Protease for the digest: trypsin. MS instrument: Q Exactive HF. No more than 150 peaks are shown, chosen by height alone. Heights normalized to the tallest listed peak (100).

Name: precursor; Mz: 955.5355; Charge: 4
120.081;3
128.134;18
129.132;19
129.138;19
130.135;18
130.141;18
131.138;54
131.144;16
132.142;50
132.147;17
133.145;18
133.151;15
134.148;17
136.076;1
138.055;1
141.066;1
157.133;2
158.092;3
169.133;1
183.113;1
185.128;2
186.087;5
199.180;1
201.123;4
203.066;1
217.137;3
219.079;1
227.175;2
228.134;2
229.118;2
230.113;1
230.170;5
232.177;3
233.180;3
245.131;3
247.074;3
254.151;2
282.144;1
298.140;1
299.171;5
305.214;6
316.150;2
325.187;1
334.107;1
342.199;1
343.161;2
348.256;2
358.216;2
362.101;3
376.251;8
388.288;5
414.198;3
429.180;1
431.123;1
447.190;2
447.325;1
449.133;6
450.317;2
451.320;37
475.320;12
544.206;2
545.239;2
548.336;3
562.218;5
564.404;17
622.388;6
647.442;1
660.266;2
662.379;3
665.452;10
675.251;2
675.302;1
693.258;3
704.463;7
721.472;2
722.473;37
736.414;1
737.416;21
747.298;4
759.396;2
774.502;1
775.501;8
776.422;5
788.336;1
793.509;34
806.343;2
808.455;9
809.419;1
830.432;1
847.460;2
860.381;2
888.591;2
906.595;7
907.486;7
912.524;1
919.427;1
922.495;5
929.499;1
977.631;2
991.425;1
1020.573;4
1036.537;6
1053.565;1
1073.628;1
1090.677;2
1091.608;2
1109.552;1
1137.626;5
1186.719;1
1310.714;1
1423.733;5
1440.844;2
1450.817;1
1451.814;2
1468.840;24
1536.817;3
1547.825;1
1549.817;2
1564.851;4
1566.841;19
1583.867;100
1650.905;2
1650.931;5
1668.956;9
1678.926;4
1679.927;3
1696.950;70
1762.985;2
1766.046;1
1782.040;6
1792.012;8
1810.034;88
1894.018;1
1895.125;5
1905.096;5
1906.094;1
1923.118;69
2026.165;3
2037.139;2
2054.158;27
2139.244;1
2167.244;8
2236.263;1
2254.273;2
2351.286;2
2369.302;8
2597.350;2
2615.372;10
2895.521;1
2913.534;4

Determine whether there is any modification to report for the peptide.
Yes. On the peptide: a TMTpro tag on the N-terminus, a TMTpro tag on K8 and a TMTpro tag on K27.

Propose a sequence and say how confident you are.
(tmtpro)-AVFDANNK(tmtpro)DILLMLSDMDINAIAGTLK(tmtpro) [99%]

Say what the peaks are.
y1 451.320
y2 564.404
y3 665.452
y4 722.473
y5 793.509
y6 906.595
y7 977.631
y11 1450.817
y18 2236.263
y19 2351.286
b1 376.251
b2 475.320
b3 622.388
b4 737.416
b5 808.455
b6 922.495
b7 1036.537
b8 1468.840
b9 1583.867
b10 1696.950
b11 1810.034
b12 1923.118
b13 2054.158
b14 2167.244
b15 2254.273
b16 2369.302
b18 2615.372
b21 2913.534
y3-H2O 647.442
y4-H2O 704.463
y5-H2O 775.501
y6-H2O 888.591
b8-NH3 1451.814
b9-NH3 1566.841
b10-H2O 1678.926
b11-H2O 1792.012
b12-H2O 1905.096
b13-NH3 2037.139
b18-H2O 2597.350
b21-H2O 2895.521
a1 348.256
a2 447.325
a8 1440.844
a10 1668.956
a11 1782.040
a12 1895.125
a13 2026.165
a14 2139.244
internal AI-CO 157.133
internal AN-CO 158.092
internal LS-H2O 183.113
internal AI 185.128
internal AN 186.087
internal IL-CO 199.180
internal LS 201.123
internal SD 203.066
internal LM-CO 217.137
internal DM-CO 219.079
internal IL 227.175
internal IN 228.134
internal DI 229.118
internal AGT 230.113
internal LM 245.131
internal DM 247.074
internal LSD-H2O 298.140
internal INA 299.171
internal LSD 316.150
internal SDM 334.107
internal DIN 343.161
internal LLM 358.216
internal DMD 362.101
internal DINA 414.198
internal MLSD 447.190
internal SDMD 449.133
internal K(tmtpro)D 548.336
internal NK(tmtpro)D 662.379
internal K(tmtpro)DIL 774.502
internal NNK(tmtpro)D 776.422
imm. F 120.081
intact tag 305.214
reporter 128.134
reporter 129.132
reporter 129.138
reporter 130.135
reporter 130.141
reporter 131.138
reporter 131.144
reporter 132.142
reporter 132.147
reporter 133.145
reporter 133.151
reporter 134.148
b10-H2O 13C 1679.927
b12-H2O 13C 1906.094

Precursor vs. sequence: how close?
Calculated m/z 955.5359 implies an error of -0.4 ppm.

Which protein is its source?
Active breakpoint cluster region-related protein (Abr, A0A0G2JTR4), residues 696 to 722.